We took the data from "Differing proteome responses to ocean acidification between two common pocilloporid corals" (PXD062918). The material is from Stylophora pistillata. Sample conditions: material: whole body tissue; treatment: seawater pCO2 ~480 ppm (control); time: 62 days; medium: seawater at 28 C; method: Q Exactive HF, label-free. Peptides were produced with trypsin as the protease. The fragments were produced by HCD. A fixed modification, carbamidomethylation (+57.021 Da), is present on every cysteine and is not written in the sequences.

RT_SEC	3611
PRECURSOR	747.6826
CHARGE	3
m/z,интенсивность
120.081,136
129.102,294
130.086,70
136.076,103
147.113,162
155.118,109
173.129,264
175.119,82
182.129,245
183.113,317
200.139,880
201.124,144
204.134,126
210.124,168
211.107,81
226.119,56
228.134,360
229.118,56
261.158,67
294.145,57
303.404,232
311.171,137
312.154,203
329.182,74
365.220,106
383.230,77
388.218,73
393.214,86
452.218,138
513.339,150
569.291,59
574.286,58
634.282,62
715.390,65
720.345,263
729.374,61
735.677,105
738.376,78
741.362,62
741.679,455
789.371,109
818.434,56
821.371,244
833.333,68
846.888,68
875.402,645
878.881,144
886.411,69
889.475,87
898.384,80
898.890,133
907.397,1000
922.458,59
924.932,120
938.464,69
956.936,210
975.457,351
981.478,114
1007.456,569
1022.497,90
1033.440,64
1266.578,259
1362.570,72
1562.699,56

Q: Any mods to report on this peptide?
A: Yes, modified as follows: oxidation on M17.

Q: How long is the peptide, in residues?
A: 20 residues in total.

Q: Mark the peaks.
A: y16++ at 907.397, a2+ at 200.139, y16-CH4SO++ at 875.402, y18++ at 1007.456, precursor-H2O+++ at 741.679, b2+ at 228.134, y18-CH4SO++ at 975.457, internal-VT-H2O at 183.113, y1-H2O+ at 129.102, internal-VT-CO at 173.129, y14++ at 821.371, y17++ at 956.936, b3-NH3+ at 312.154, b2-H2O+ at 210.124, y1+ at 147.113, internal-VT at 201.124, y15++ at 878.881, y4+ at 452.218, b3-H2O+ at 311.171, imm F at 120.081, y16-NH3++ at 898.890, y2+ at 204.134, y17-CH4SO++ at 924.932, y9+ at 981.478, y14-CH4SO++ at 789.371, b2-NH3+ at 211.107, y16-H2O++ at 898.384, b3+ at 329.182, y4-CH4SO+ at 388.218, y1-NH3+ at 130.086, b16-H2O++ at 886.411, y15-CH4SO++ at 846.888, internal-FL at 261.158, y13++ at 741.362, y10++ at 569.291, internal-LD at 229.118

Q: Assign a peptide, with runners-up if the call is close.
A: QVTVGDCNTERPGFLDM(ox)TGK
Posterior probability: 0.99

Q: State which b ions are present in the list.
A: b2 and b3.

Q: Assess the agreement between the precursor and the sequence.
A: Error in ppm: +2.6 (calculated m/z 747.6807).

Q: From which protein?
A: Acyl-CoA-binding protein (DBI, A0A2B4RZP9), residues 33 to 52.